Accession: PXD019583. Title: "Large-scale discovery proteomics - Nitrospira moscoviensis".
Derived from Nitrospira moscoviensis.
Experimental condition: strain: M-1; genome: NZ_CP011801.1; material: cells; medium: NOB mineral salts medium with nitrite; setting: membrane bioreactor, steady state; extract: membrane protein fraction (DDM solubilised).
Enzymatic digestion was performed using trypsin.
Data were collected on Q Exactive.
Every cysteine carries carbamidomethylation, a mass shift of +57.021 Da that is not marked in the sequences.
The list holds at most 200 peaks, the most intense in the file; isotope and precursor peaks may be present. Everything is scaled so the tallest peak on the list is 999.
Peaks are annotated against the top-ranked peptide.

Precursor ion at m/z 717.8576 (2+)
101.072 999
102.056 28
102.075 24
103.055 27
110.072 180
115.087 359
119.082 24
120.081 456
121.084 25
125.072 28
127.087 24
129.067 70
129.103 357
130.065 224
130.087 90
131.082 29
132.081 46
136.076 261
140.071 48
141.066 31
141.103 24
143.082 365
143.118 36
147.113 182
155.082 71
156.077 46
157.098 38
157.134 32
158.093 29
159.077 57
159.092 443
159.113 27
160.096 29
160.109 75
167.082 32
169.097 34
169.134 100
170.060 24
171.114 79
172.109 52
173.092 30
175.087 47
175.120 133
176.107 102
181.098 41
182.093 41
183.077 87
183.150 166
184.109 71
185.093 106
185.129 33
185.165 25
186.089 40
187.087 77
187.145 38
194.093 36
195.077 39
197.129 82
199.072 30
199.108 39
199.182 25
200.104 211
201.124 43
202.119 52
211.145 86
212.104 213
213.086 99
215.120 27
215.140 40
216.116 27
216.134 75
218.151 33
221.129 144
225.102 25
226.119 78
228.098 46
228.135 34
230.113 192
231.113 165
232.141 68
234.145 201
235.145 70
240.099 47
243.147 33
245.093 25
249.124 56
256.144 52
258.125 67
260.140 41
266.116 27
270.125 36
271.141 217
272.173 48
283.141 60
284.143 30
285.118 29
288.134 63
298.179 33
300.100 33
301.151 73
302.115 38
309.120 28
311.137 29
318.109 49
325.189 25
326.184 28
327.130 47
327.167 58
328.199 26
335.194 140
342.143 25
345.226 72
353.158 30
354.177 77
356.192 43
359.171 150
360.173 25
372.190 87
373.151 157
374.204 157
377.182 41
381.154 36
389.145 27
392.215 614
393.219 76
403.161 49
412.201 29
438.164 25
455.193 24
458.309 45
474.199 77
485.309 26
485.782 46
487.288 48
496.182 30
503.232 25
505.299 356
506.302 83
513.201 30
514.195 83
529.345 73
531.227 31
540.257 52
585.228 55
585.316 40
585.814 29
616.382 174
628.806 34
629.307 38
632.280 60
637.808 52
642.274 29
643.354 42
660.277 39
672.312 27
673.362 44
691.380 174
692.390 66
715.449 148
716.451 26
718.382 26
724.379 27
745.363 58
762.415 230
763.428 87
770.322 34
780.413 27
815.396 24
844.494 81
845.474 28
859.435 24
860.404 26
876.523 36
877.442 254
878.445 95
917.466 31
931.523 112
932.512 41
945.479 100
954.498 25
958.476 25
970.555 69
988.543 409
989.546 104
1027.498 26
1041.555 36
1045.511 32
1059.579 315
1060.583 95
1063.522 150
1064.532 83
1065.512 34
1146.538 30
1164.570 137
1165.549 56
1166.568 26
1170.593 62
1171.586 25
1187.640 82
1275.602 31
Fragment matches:
* 147.113 = y1
* 234.145 = y2
* 335.194 = y3
* 392.215 = y4
* 505.299 = y5
* 691.380 = y6
* 762.415 = y7
* 877.442 = y8
* 1063.522 = y9
* 1164.570 = y10
* 143.082 = b2
* 271.141 = b3
* 372.190 = b4
* 129.103 = y1-H2O
* 130.087 = y1-NH3
* 216.134 = y2-H2O
* 374.204 = y4-H2O
* 487.288 = y5-H2O
* 673.362 = y6-H2O
* 859.435 = y8-H2O
* 1045.511 = y9-H2O
* 1275.602 = y11-NH3
* 637.808 = y11-H2O^2+
* 125.072 = b2-H2O
* 354.177 = b4-H2O
* 540.257 = b5-H2O
* 115.087 = a2
* 243.147 = a3
* 283.141 = int(AQT-H2O)
* 301.151 = int(AQT)
* 373.151 = int(WDA)
* 403.161 = int(TWD)
* 474.199 = int(TWDA)
* 101.072 = immonium Q
* 159.092 = immonium W
* 102.075 = immonium Q isotope
* 160.096 = immonium W isotope
* 393.219 = y4 isotope
* 506.302 = y5 isotope
* 878.445 = y8 isotope
* 1064.532 = y9 isotope
Top hit: AAQTWDAWIGTSK
Match probability: 0.99
Formula: C65H95N17O20; Precursor error: +4.7 ppm; Protein's organism: Nitrospira moscoviensis; Neutral mass: 1433.701 Da